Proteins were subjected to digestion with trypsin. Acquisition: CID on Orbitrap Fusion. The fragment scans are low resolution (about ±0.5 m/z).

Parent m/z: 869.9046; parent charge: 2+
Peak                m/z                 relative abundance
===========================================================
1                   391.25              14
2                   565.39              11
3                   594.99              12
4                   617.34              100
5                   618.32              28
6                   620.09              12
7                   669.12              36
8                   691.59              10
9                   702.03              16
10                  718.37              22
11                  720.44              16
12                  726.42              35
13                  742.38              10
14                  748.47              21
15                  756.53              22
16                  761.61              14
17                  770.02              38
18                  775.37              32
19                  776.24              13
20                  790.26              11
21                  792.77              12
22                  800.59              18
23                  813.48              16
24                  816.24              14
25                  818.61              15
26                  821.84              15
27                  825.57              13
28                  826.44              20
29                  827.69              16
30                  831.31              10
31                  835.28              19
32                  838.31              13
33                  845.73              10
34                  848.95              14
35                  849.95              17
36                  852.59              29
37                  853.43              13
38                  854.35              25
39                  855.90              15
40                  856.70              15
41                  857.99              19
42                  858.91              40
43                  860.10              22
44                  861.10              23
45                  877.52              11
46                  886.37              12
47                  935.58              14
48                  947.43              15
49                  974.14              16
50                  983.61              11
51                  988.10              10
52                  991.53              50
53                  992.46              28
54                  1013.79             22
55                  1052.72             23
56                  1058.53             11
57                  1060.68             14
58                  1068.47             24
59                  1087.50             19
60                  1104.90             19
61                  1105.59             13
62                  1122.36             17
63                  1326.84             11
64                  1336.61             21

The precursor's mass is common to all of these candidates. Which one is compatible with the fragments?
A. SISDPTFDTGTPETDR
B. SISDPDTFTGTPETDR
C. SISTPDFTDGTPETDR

Answer: A
A count of matched b and y ions gives 13 for A, 11 for B and 11 for C.

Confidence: very strong, 99%
Labelled peaks: y5 617.34 | y9 991.53 | y14^2+ 770.02 | y12^2+ 669.12 | y13^2+ 726.42 | y7 775.37 | y5 13C 618.32 | y9 13C 992.46 | precursor-H2O^2+ 861.10 | y6 718.37 | y12 1336.61 | b7 748.47 | y15^2+ 826.44 | a7 720.44 | y3 391.25 | y7 13C 776.24